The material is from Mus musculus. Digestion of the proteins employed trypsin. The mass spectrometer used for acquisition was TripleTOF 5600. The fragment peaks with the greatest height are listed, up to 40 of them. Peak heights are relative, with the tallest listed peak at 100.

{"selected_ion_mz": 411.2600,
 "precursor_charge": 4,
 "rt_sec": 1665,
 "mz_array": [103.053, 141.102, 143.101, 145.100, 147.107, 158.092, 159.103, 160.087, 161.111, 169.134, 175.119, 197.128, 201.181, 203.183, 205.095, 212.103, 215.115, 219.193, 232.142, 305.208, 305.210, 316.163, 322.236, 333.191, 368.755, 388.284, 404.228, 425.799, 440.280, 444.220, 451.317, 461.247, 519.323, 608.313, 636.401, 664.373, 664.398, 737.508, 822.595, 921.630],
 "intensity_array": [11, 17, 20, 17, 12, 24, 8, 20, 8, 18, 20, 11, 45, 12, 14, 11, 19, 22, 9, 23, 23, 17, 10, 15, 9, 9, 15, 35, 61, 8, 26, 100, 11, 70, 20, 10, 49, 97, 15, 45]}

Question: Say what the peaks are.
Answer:
175.119	y1 +R
232.142	y2 +G
333.191	y3 +T
404.228	y4 +A
461.247	y5 +G
608.313	y6 +F
737.508	b1 +[+304.2054]-K[+304.2054]
425.799	b2²⁺ +I
921.630	b3 +A
158.092	y1-NH3
215.115	y2-NH3
316.163	y3-NH3
444.220	y5-NH3
822.595	a2
205.095	int. FG
305.210	whole tag

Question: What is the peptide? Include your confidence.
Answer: [+304.2054]-K[+304.2054]IAIFGATGR
Confidence: 0.99

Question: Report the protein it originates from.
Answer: Flavin reductase (NADPH) (Blvrb, Q923D2), residues 5 to 14.

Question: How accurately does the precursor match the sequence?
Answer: A theoretical m/z of 411.2620 puts the error at -4.8 ppm.

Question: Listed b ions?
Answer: b1, b2 and b3.